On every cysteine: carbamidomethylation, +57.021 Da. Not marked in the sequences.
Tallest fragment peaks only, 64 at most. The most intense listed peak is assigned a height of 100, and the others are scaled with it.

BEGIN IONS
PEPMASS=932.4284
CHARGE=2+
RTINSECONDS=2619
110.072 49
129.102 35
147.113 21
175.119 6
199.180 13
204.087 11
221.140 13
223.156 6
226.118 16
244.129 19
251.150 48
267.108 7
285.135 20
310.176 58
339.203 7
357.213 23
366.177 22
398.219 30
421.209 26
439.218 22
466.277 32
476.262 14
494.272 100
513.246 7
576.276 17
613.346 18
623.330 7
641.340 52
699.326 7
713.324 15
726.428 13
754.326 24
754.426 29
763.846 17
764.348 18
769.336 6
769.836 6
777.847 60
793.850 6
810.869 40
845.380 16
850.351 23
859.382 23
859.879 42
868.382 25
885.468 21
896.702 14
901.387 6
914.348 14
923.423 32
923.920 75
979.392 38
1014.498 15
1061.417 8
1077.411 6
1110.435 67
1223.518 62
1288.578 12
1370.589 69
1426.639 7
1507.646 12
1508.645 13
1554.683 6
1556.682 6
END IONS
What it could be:
  KDLHFLMECNHEYK (prob. 99%)
Chemical formula: C82H122N22O24S2
Calculated monoisotopic mass: 1862.8444 Da
Share of listed intensity explained: 88%
Bonds covered: 12 of 13
Protein match: Sorting nexin-9 (SNX9, Q9Y5X1)
Organism: Homo sapiens
Measured neutral mass: 1862.842 Da
Order taken from the database: C9-N10
Peak labels: 110.072 Imm-H, 129.102 y1-H2O+, 147.113 y1+, 223.156 internal LH-CO, 226.118 b2-H2O+, 244.129 b2+, 251.150 internal LH, 267.108 internal HE, 285.135 internal HF, 310.176 y2+, 339.203 b3-H2O+, 357.213 b3+, 366.177 internal DLH, 398.219 internal LHF, 421.209 y3-H2O+, 439.218 y3+, 466.277 a4+, 476.262 b4-H2O+, 494.272 b4+, 513.246 internal DLHF, 576.276 y4+, 613.346 a5+, 623.330 b5-H2O+, 641.340 b5+, 713.324 b11++, 726.428 a6+, 754.326 y11++, 754.426 b6+, 769.336 b12-NH3++, 769.836 b12-NH3++ isotope, 777.847 b12++, 810.869 y12++, 850.351 y6+, 859.382 b13++, 859.879 b13++ isotope, 868.382 y13++, 885.468 b7+, 923.423 precursor-H2O++, 923.920 precursor-NH3++, 979.392 y7+, 1110.435 y8+, 1223.518 y9+, 1288.578 b10+, 1370.589 y10+, 1507.646 y11+, 1508.645 y11+ isotope, 1554.683 b12+

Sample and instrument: The sample originates from Homo sapiens. Sample details: material: kidney tissue; method: LC-MS/MS, Q Exactive HF. Cleaved with trypsin. The fragments were produced by HCD.